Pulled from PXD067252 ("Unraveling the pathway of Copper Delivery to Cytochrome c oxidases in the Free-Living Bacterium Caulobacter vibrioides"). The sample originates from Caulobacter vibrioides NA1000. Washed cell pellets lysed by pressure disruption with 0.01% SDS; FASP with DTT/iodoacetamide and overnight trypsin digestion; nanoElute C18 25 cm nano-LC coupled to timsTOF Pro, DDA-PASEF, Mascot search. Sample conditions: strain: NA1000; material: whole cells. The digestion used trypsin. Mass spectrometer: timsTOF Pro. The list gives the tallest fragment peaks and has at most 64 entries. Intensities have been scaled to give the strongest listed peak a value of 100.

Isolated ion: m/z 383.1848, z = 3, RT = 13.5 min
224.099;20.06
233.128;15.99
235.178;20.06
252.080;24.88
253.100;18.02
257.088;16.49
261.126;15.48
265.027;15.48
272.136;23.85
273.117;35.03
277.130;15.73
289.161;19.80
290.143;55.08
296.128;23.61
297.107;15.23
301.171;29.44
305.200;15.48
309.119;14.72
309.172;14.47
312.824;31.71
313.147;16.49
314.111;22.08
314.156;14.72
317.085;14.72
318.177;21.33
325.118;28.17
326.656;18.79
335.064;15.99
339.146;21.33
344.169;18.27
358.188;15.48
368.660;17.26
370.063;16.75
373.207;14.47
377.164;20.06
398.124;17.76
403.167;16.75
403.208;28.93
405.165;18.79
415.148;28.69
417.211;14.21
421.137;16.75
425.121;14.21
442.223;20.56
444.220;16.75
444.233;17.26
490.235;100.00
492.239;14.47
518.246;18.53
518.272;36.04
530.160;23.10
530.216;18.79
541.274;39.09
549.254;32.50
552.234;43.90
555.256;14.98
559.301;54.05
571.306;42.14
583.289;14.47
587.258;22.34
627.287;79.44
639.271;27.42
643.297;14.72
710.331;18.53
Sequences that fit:
* M[Oxidation]LLM[Oxidation]HSNNR (near certain, 99%)
PTMs: oxidation on M1 and oxidation on M4 | Elemental formula: C45H78N16O15S2 | Calculated monoisotopic mass: 1146.5274 Da | Precursor error: +4.5 ppm | Bond coverage: 5 of 8 | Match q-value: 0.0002 | Measured neutral mass: 1146.533 Da
Interpreted peaks:
- 233.13: a2
- 261.13: b2
- 272.14: y2-NH3
- 289.16: y2
- 314.16: y5 2+
- 403.21: y3
- 444.22: y7 2+
- 490.24: y4
- 492.24: y8-NH3 2+
- 627.29: y5
- 710.33: y6-CH4SO